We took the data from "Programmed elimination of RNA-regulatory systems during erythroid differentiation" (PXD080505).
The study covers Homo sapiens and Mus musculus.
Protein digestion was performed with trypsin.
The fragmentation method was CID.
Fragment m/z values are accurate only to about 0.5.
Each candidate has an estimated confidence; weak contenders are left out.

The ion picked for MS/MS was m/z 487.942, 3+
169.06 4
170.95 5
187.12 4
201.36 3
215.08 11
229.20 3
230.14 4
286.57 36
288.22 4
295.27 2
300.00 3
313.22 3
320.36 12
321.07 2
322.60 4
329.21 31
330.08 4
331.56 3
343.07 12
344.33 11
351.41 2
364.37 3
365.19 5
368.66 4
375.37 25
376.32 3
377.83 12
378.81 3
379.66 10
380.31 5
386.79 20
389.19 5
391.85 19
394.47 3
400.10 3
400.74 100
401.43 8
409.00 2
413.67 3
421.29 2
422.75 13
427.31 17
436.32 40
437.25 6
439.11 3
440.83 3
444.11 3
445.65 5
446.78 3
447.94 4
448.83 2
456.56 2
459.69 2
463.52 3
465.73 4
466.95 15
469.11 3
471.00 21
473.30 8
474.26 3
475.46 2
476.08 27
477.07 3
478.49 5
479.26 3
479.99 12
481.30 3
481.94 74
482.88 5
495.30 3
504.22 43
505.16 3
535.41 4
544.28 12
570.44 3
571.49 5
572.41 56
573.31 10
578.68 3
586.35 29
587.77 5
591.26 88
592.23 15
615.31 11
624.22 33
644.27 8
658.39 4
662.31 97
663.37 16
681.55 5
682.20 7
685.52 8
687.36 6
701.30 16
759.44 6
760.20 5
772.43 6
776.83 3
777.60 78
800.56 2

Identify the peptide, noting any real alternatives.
{"VDK(tmt)LDASESLR": "99%"}

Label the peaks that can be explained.
- b2, 215.08
- b3++, 286.57
- y2, 288.22
- y3, 375.37
- y3 13C, 376.32
- b5-H2O++, 391.85
- b5++, 400.74
- b6-H2O++, 427.31
- b6++, 436.32
- b7-H2O++, 471.00
- b7++, 479.99
- precursor-H2O+++, 481.94
- y4, 504.22
- y4 13C, 505.16
- b8++ or a3, 544.28
- b3, 572.41
- b3 13C, 573.31
- y5, 591.26
- y5 13C, 592.23
- y9++, 624.22
- b10++ or y6-H2O, 644.27
- y6, 662.31
- y6 13C, 663.37
- b4, 685.52
- y7, 777.60
- b5, 800.56

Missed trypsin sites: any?
1 (after K3).